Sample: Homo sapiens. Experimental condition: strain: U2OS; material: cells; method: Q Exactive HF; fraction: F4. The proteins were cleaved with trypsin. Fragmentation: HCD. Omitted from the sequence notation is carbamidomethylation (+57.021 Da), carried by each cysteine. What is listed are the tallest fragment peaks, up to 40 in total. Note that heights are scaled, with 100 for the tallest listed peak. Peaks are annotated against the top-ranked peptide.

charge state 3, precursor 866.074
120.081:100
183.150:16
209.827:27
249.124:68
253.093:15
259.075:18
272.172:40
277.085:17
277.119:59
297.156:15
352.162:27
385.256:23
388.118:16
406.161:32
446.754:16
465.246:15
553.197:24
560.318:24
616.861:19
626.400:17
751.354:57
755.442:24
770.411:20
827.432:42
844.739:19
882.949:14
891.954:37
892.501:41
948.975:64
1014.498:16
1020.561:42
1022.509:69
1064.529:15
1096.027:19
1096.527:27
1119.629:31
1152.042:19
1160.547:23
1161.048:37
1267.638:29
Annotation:
y2 +PR 272.17
y3 +L 385.26
y5 +QI 626.40
y6 +E 755.44
y7 +H 892.50
y7²⁺ 446.75
y8 +Q 1020.56
y9 +V 1119.63
y9²⁺ 560.32
y10²⁺ +L 616.86
y12²⁺ +CF 770.41
y13²⁺ +N 827.43
y14²⁺ +E 891.95
y15²⁺ +N 948.98
y16²⁺ +F 1022.51
y17²⁺ +M[Oxidation] 1096.03
y18²⁺ +E 1160.55
b2 +FE 277.12
b3 +E 406.16
b4 +M[Oxidation] 553.20
y14-H2O²⁺ 882.95
y18-NH3²⁺ 1152.04
a2 249.12
p-CH4SO³⁺ 844.74
int(EM[Oxidation]-H2O) 259.08
int(EM[Oxidation]) 277.09
imm(F) 120.08
y17²⁺ M+1 1096.53
y18²⁺ M+1 1161.05
Ranking:
- FEEM[Oxidation]FNENCFLVQHEQILPR, firm, 99%
PTMs: oxidation on M4
Bond coverage: 15 of 19
Source protein: Zinc finger protein 460 (ZNF460, Q14592)
Protein's organism: Homo sapiens
Observed mass: 2595.200 Da